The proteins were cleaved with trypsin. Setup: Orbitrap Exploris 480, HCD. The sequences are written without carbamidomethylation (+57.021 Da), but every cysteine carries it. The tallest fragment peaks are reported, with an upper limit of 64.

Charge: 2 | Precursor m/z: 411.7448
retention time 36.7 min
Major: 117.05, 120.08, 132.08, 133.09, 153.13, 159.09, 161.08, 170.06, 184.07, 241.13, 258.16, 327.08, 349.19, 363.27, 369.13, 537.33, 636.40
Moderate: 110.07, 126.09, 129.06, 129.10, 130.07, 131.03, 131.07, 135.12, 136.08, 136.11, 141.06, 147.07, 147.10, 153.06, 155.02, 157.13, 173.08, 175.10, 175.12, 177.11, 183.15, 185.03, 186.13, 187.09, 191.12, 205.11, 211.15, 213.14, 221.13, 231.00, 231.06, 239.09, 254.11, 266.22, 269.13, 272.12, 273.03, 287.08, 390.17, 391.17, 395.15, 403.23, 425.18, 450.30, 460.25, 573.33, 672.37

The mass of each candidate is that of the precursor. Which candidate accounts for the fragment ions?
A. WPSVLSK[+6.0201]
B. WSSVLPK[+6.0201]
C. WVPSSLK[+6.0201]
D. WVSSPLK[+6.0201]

Best fit: D

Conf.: very high
Peak annotations:
- y1-H2O, 135.12
- y1-NH3, 136.11
- y1, 153.13
- immonium W, 159.09
- internal SSP-H2O, 254.11
- a2, 258.16
- y2, 266.22
- internal SSP, 272.12
- y3, 363.27
- precursor-NH3^2, 403.23
- y4, 450.30
- y5, 537.33
- y6, 636.40